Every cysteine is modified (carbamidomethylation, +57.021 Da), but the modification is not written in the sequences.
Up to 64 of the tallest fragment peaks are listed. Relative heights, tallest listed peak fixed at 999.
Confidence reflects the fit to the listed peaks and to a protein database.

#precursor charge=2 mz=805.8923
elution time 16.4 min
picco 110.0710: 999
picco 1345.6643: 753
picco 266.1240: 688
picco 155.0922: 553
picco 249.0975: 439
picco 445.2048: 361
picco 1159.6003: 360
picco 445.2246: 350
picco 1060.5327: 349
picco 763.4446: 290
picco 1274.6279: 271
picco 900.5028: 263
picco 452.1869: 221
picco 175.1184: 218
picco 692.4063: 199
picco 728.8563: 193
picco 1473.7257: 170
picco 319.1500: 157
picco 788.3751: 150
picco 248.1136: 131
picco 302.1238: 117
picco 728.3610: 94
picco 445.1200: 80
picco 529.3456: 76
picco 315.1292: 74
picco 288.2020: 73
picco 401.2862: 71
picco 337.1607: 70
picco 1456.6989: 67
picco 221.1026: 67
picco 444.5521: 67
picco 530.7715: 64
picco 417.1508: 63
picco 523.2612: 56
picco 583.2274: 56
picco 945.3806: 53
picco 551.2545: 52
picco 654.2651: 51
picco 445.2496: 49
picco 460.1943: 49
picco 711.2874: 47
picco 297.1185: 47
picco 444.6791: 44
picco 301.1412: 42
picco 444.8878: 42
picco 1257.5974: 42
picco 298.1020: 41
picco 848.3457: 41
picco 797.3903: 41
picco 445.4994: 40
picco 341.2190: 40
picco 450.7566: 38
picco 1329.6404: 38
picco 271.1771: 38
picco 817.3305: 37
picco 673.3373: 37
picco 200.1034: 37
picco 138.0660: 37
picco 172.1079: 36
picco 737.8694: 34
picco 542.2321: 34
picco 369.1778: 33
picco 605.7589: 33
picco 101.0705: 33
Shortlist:
1. HQADVCHAYQILR (45%)
2. HQADVCHAYQLLR (45%)
Mass alone cannot separate the I and L versions.
Observed mass: 1609.770 Da
Peaks accounted for, taking the likeliest candidate: y1+ (175.1184) | y2+ (288.2020) | y3+ (401.2862) | y4+ (529.3456) | y5+ (692.4063) | y6+ (763.4446) | y7+ (900.5028) | y7++ (450.7566) | y8+ (1060.5327) | y8++ (530.7715) | y9+ (1159.6003) | y10+ (1274.6279) | y11+ (1345.6643) | y11++ (673.3373) | y12+ (1473.7257) | b2+ (266.1240) | b3+ (337.1607) | b4+ (452.1869) | b5+ (551.2545) | b6+ (711.2874) | b7+ (848.3457) | b8++ (460.1943) | b10++ (605.7589) | y2-NH3+ (271.1771) | y10-NH3+ (1257.5974) | y12-NH3+ (1456.6989) | y12-H2O++ (728.3610) | y12-NH3++ (728.8563) | b2-H2O+ (248.1136) | b2-NH3+ (249.0975) | b3-H2O+ (319.1500) | a5+ (523.2612) | QA-CO internal (172.1079) | QA internal (200.1034) | QAD internal (315.1292) | imm(Q) (101.0705) | imm(H) (110.0710)

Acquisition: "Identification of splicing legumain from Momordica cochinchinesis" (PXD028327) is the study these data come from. Biological source: Momordica cochinchinensis. Sample conditions: material: seed; extract: purified legumain fraction, SDS-PAGE gel band. Digestion: trypsin. Spectra were acquired by HCD fragmentation; the instrument was LTQ Orbitrap Elite.